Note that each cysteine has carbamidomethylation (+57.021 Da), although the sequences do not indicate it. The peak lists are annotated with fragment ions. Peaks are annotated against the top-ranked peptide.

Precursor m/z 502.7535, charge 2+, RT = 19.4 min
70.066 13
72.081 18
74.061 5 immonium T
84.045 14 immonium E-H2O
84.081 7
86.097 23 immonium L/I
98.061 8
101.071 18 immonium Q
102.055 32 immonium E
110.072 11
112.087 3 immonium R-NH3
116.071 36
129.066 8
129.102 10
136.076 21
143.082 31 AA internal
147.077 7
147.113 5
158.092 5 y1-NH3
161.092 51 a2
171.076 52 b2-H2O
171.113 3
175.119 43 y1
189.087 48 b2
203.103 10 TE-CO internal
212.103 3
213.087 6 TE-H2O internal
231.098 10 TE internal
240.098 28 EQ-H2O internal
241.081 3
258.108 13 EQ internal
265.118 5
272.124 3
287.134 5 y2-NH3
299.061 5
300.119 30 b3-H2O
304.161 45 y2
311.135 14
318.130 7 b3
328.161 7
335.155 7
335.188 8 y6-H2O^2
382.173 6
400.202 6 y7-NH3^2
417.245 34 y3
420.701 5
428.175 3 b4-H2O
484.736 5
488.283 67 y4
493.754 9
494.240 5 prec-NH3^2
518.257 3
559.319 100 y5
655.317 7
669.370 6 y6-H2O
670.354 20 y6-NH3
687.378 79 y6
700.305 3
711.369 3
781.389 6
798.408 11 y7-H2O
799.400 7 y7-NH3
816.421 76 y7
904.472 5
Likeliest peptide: STEQAALER (0.99)
PTMs: none | Precursor error: -1.0 ppm | Bonds covered: 7 of 8 | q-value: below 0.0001 | Neutral mass: 1003.492 Da

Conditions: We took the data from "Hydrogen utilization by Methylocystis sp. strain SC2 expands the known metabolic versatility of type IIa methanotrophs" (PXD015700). In terms of species, the sample is from Methylocystis hydrogenophila. The sample: strain: SC2; material: cells. The enzyme used for digestion was trypsin. The experiment used Q Exactive as its mass spectrometer.